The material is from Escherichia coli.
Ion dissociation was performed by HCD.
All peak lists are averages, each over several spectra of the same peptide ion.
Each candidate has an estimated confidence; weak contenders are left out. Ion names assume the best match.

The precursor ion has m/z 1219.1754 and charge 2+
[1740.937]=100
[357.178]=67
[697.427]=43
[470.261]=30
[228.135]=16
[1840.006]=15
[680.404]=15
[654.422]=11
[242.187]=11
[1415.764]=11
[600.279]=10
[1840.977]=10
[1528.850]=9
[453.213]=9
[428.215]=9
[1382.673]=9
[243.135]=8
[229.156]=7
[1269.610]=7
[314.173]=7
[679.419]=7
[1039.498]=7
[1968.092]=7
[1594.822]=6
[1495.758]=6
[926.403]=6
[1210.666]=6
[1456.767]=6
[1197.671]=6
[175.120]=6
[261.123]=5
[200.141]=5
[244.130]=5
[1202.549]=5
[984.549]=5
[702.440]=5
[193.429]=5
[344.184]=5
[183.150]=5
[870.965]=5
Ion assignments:
  702.44 y_6
  1415.76 y_13
  1528.85 y_14
  1740.94 y_16
  870.97 y_16^2+
  1840.01 y_17
  1968.09 y_18
  984.55 y_18^2+
  228.14 b_2
  357.18 b_3
  470.26 b_4
  697.43 b_6
  229.16 y_2-NH3
  679.42 b_6-H2O
  680.40 b_6-NH3
  200.14 a_2
  1210.67 parent-NH3^2+
  242.19 internal IK
  243.14 internal IE
  344.18 internal EIT
Match: [+43.0058]-AIEIKVPDIGADEVEITEILVK (very likely, 90%)
Mods: carbamylation on the N-terminus | Chemical formula: C109H185N25O37 | Theoretical neutral mass: 2436.3363 Da | Share of listed intensity explained: 73% | Bonds covered: 8 of 21 | Protein's organism: Escherichia coli | Residues whose order the peaks leave open: A1-I2, P7-D8, G10-I16, T17-K22